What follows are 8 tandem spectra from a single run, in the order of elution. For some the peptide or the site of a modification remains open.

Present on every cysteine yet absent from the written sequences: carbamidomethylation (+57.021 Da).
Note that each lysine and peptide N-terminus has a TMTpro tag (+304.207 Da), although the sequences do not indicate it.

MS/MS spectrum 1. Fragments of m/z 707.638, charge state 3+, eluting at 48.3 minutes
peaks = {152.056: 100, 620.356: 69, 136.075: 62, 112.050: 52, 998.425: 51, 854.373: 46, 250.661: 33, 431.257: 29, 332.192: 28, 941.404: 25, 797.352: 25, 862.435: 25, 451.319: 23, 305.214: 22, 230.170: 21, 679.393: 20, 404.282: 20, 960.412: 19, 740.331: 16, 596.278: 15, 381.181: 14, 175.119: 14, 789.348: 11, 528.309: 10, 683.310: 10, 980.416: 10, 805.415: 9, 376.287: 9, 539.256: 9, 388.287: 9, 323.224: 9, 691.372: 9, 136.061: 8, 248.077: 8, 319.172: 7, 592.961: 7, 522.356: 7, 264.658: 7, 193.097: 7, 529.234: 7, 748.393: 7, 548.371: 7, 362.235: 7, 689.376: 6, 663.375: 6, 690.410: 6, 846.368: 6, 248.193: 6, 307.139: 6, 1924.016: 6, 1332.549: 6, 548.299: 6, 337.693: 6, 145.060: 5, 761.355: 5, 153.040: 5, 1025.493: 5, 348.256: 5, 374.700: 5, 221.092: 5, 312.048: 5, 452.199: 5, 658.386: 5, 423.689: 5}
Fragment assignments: 175.119 [y1 +R] | 319.172 [y3 +GS] | 539.256 [y5 +GY] | 596.278 [y6 +G] | 683.310 [y7 +S] | 740.331 [y8 +G] | 797.352 [y9 +G] | 854.373 [y10 +G] | 941.404 [y11 +S] | 998.425 [y12 +G] | 1332.549 [y16] | 362.235 [b1 +G] | 529.234 [b2 +S[Phospho]] | 789.348 [b4 +PY] | 846.368 [b5 +G] | 960.412 [b7 +GG] | 980.416 [y12-H2O] | 431.257 [b2-H3PO4] | 528.309 [b3-H3PO4] | 691.372 [b4-H3PO4] | 748.393 [b5-H3PO4] | 805.415 [b6-H3PO4] | 862.435 [b7-H3PO4] | 1025.493 [b8-H3PO4] | 761.355 [a4] | 145.060 [internal-GS] | 193.097 [internal-YG-CO] | 221.092 [internal-YG] | 136.075 [Y immonium] | 305.214 [cleaved tag]
Peptide call: GS[Phospho]PYGGGYGSGGGSGGYGSR - 99%

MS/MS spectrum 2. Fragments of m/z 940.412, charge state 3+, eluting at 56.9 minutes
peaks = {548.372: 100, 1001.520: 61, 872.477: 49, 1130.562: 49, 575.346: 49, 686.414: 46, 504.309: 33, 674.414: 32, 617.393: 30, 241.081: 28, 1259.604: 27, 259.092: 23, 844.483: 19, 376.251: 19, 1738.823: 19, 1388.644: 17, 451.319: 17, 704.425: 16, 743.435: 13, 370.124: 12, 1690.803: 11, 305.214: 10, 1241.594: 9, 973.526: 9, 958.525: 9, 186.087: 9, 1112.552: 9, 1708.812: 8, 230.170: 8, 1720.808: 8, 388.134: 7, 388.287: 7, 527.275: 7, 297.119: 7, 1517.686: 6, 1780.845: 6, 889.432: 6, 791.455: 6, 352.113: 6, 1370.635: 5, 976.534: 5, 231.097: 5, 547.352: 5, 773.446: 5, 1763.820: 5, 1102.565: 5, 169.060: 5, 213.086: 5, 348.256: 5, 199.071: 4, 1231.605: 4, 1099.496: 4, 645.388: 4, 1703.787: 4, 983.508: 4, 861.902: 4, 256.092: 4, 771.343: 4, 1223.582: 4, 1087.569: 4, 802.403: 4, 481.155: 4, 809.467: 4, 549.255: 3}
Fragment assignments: 451.319 [y1 +K] | 548.372 [y2 +P] | 802.403 [y4 +SS[Phospho]] | 889.432 [y5 +S] | 376.251 [b1 +A] | 504.309 [b2 +Q] | 575.346 [b3 +A] | 674.414 [b4 +V] | 1099.496 [b7 +S[Phospho]EE] | 617.393 [y3-H3PO4] | 704.425 [y4-H3PO4] | 791.455 [y5-H3PO4] | 976.534 [y7-H3PO4] | 743.435 [b5-H3PO4] | 872.477 [b6-H3PO4] | 1001.520 [b7-H3PO4] | 1130.562 [b8-H3PO4] | 1259.604 [b9-H3PO4] | 1388.644 [b10-H3PO4] | 1517.686 [b11-H3PO4] | 348.256 [a1] | 547.352 [a3] | 186.087 [internal-GQ] | 231.097 [internal-EE-CO] | 241.081 [internal-EE-H2O] | 259.092 [internal-EE] | 370.124 [internal-EEE-H2O] | 388.134 [internal-EEE] | 305.214 [cleaved tag]
Peptide call: AQAVS[Phospho]EEEEEEEGQSSS[Phospho]PK with an M+1 precursor - 95%

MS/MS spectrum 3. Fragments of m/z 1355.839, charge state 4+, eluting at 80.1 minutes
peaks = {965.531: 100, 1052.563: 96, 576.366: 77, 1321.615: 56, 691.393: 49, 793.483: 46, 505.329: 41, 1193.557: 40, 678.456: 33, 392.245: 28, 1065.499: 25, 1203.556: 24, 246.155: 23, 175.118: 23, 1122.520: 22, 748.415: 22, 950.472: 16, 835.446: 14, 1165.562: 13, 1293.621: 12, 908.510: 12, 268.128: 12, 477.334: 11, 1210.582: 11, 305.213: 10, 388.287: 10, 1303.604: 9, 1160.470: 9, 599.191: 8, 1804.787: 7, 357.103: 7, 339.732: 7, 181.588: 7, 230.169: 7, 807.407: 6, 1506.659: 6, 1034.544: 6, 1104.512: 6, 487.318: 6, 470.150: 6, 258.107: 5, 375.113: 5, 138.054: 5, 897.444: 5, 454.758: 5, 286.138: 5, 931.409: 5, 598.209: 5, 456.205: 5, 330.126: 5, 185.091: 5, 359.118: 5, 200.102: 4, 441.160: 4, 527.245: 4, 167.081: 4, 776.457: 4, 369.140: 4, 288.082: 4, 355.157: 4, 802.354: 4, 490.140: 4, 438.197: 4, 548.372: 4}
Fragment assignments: 392.245 [b1 +S] | 505.329 [b2 +L] | 576.366 [b3 +A] | 487.318 [b2-H2O] | 477.334 [a2] | 548.372 [a3] | 305.213 [cleaved tag]
Peptide call: SLATLGGKIISSNIVSGTTTKITTIPMTSKPNVIVVQK with an M+1 precursor - 40%; alternatively SLATLGGKIISSNIVSGTTTKITTIPMTSKPN[Deamidated]VIVVQK - 5%; alternatively SLATLGGKIISSN[Deamidated]IVSGTTTKITTIPMTSKPNVIVVQK - 5%; alternatively other - 50%

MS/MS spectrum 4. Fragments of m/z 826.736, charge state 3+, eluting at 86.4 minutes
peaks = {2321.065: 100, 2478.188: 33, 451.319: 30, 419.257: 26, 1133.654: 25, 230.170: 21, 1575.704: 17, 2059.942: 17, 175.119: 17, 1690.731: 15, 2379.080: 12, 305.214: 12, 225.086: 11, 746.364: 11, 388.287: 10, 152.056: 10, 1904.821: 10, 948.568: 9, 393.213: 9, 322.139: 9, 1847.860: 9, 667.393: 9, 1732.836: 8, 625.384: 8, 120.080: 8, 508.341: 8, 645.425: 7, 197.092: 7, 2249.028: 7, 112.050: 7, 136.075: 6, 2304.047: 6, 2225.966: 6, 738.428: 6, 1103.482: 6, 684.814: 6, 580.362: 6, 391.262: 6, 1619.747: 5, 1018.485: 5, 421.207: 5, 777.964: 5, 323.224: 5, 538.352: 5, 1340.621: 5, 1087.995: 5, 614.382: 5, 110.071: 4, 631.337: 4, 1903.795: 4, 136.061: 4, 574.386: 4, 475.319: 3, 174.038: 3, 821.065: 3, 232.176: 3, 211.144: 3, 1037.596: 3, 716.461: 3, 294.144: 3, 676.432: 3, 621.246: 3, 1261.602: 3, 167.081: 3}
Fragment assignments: 451.319 [y1 +K] | 614.382 [y2 +Y] | 1261.602 [y7] | 1619.747 [y10 +TQE] | 1732.836 [y11 +I] | 1847.860 [y12 +D] | 2059.942 [y14 +PD] | 419.257 [b1 +N] | 631.337 [b3 +PD] | 746.364 [b4 +D] | 391.262 [a1] | 821.065 [prec-NH3 3+] | 2478.188 [prec] | 120.080 [F immonium] | 136.075 [Y immonium] | 305.214 [cleaved tag]
Peptide call: NPDDITQEEYGEFYK with a sodium ion in place of a proton (+21.982 Da) (unlocalised) - 90%

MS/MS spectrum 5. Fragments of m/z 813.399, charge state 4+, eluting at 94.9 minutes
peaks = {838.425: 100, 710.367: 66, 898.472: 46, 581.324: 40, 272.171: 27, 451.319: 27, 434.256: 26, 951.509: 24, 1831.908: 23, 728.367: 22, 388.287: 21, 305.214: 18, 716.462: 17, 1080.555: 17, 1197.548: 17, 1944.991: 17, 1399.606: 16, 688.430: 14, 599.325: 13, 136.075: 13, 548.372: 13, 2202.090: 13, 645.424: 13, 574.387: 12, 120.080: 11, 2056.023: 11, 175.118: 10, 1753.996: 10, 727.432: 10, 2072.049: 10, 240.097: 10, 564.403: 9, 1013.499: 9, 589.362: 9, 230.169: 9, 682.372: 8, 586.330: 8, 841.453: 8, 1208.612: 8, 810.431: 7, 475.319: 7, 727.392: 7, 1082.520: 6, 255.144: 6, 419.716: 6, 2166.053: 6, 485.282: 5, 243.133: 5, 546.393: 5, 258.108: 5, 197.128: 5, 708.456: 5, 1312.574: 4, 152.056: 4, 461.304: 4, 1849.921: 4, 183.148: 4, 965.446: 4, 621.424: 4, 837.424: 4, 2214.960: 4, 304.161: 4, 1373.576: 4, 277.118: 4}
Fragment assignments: 175.118 [y1 +R] | 272.171 [y2 +P] | 485.282 [y4 +NV] | 599.325 [y5 +N] | 728.367 [y6 +E] | 841.453 [y7 +I] | 898.472 [y8 +G] | 1013.499 [y9 +N[Deamidated]] | 965.446 [y14 2+] | 434.256 [b1 +E] | 581.324 [b2 +F] | 710.367 [b3 +E] | 838.425 [b4 +Q] | 951.509 [b5 +I] | 1080.555 [b6 +E] | 1208.612 [b7 +Q] | 1753.996 [b9 +LK] | 255.144 [y2-NH3] | 1082.520 [y10-H2O] | 1197.548 [y11-H2O] | 1312.574 [y12-H2O] | 1399.606 [y13-H3PO4] | 1831.908 [y14-H3PO4] | 1944.991 [y15-H3PO4] | 2202.090 [y17-H3PO4] | 682.372 [a3] | 810.431 [a4] | 197.128 [internal-VP] | 240.097 [internal-EQ-H2O] | 243.133 [internal-IE] | 258.108 [internal-EQ] | 277.118 [internal-FE] | 546.393 [internal-LK] | 120.080 [F immonium] | 305.214 [cleaved tag]
Peptide call: EFEQIEQLKS[Phospho]DDSN[Deamidated]GIENNVPR - 90%

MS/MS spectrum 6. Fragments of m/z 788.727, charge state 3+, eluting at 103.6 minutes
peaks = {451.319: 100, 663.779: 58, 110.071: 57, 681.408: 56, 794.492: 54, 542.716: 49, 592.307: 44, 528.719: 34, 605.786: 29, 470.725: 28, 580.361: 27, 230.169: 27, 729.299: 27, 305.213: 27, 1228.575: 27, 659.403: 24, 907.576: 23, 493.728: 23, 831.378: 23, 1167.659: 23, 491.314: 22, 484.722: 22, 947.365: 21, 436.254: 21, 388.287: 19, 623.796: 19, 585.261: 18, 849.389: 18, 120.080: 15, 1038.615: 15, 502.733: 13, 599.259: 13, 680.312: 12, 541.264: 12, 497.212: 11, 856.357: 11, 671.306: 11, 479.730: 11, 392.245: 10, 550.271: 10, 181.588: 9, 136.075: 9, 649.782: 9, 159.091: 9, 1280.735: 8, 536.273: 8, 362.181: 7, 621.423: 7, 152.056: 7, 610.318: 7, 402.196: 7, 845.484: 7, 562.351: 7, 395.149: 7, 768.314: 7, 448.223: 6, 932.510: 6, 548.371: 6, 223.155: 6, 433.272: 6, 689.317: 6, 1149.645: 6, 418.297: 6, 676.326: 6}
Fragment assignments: 451.319 [y1 +K] | 580.361 [y2 +E] | 681.408 [y3 +T] | 794.492 [y4 +L] | 907.576 [y5 +I] | 1038.615 [y6 +M] | 1167.659 [y7 +E] | 1280.735 [y8 +I] | 436.254 [b1 +M] | 947.365 [b5] | 542.716 [b6 2+ +H] | 599.259 [b7 2+ +I] | 663.779 [b8 2+ +E] | 729.299 [b9 2+ +M] | 562.351 [y2-H2O] | 1149.645 [y7-H2O] | 592.307 [b3-H3PO4] | 849.389 [b5-H3PO4] | 493.728 [b6-H3PO4 2+] | 550.271 [b7-H3PO4 2+] | 1228.575 [b8-H3PO4] | 680.312 [b9-H3PO4 2+] | 395.149 [internal-PCH] | 768.314 [internal-PCHIEM] | 110.071 [H immonium] | 305.213 [cleaved tag]
Peptide call: MSS[Phospho]PCHIEMILTEK - 85%; alternatively MS[Phospho]SPCHIEMILTEK - 10%

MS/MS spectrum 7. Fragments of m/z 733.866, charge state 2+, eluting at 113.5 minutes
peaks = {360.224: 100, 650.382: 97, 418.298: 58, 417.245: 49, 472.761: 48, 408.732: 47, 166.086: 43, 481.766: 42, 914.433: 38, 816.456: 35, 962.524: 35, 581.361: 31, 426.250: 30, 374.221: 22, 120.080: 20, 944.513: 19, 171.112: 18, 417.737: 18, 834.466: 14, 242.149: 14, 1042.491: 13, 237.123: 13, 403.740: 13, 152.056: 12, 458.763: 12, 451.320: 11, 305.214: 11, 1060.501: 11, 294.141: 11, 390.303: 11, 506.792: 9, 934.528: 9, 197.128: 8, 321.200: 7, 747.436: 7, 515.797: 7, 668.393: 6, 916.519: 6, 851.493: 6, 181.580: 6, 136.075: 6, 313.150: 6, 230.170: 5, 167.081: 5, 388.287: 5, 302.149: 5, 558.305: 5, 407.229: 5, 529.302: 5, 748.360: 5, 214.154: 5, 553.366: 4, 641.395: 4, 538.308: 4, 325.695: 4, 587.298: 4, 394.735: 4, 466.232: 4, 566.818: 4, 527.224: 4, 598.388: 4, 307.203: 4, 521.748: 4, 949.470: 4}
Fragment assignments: 166.086 [y1 +F] | 237.123 [y2 +A] | 294.141 [y3 +G] | 407.229 [y4 +I] | 418.298 [b1 +L] | 581.361 [b2 +Y] | 748.360 [b3 +S[Phospho]] | 1060.501 [b6 +PSQ] | 650.382 [b3-H3PO4] | 747.436 [b4-H3PO4] | 834.466 [b5-H3PO4] | 914.433 [b5-H2O] | 962.524 [b6-H3PO4] | 1042.491 [b6-H2O] | 390.303 [a1] | 553.366 [a2] | 242.149 [internal-IGA] | 313.150 [internal-PSQ] | 120.080 [F immonium] | 136.075 [Y immonium] | 305.214 [cleaved tag]
Peptide call: LYS[Phospho]PSQIGAF - 99%

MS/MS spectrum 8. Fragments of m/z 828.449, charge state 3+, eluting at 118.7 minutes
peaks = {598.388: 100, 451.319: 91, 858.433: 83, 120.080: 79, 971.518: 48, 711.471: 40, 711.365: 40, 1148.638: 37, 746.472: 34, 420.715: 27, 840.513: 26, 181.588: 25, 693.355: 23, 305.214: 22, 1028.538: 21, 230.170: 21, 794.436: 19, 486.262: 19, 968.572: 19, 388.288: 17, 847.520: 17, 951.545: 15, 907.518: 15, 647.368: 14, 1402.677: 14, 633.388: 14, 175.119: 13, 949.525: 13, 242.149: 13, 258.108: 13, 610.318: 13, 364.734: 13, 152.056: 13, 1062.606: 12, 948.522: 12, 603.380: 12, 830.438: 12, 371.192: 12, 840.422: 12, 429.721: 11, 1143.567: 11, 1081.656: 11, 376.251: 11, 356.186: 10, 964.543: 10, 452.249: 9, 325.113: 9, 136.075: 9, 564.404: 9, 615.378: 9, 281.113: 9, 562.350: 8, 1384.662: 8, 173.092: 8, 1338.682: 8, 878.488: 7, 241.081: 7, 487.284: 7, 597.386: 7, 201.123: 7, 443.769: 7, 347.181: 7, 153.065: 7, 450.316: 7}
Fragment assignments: 451.319 [y1 +K] | 598.388 [y2 +F] | 711.471 [y3 +L] | 840.513 [y4 +E] | 968.572 [y5 +Q] | 1081.656 [y6 +I] | 452.249 [b1 +M[Oxidation]] | 610.318 [b3 +SA] | 711.365 [b4 +T] | 858.433 [b5 +F] | 971.518 [b6 +I] | 1028.538 [b7 +G] | 1143.567 [b8 +N[Deamidated]] | 1402.677 [b11 +STA] | 951.545 [y5-NH3] | 647.368 [b4-CH4SO] | 693.355 [b4-H2O] | 794.436 [b5-CH4SO] | 840.422 [b5-H2O] | 907.518 [b6-CH4SO] | 964.543 [b7-CH4SO] | 1338.682 [b11-CH4SO] | 1384.662 [b11-H2O] | 830.438 [a5] | 173.092 [internal-AT] | 242.149 [internal-IQ] | 258.108 [internal-QE] | 371.192 [internal-IQE] | 120.080 [F immonium] | 305.214 [cleaved tag]
Peptide call: M[Oxidation]SATFIGN[Deamidated]STAIQELFK - 98%

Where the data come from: The origin of the sample is Mus musculus. The sample: material: chondrocytes; extract: phosphopeptide enriched (Fe-NTA); fraction: 01. Proteolysis: trypsin. MS instrument: Orbitrap Fusion Lumos.